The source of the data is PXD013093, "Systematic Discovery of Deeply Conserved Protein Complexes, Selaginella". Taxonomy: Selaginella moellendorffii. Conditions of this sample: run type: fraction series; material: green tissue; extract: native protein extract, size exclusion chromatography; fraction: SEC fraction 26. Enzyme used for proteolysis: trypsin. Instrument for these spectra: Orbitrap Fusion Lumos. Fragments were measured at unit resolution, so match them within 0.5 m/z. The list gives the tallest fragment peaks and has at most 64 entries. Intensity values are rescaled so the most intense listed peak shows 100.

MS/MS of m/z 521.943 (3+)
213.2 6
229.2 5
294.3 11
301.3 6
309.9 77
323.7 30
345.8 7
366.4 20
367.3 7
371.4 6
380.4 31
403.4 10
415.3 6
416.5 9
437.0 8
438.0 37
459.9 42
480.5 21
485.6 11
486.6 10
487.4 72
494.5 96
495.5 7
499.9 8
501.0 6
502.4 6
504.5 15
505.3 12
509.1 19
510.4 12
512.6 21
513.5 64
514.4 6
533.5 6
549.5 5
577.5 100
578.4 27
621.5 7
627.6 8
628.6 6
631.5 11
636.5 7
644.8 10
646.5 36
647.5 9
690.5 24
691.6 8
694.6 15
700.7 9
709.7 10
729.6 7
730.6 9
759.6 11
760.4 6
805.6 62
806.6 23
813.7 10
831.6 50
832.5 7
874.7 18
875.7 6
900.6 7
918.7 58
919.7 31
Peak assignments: y5 at 577.5, y6 +L at 690.5, y7 +D at 805.6, y7^2+ at 403.4, y8 +I at 918.7, y8^2+ at 459.9, b5 at 533.5, b6 +I at 646.5, b7 +I at 759.6, b7^2+ at 380.4, b8 +D at 874.7, b8^2+ at 438.0, b9^2+ +L at 494.5, b13^2+ at 709.7, y4-18 at 502.4, y8-18 at 900.6, b7-18^2+ at 371.4, b9-18^2+ at 485.6, b13-18^2+ at 700.7, y2 or a3 at 294.3, y5 isotope at 578.4, b6 isotope at 647.5, y6 isotope at 691.6, b7 isotope at 760.4, y7 isotope at 806.6, b8 isotope at 875.7, y8 isotope at 919.7
ID: SPHNPIIDLGPEFK
How sure: 99%
Modifications: none | Measured neutral mass: 1562.807 Da | Order taken from the database: S1-P5, G10-F13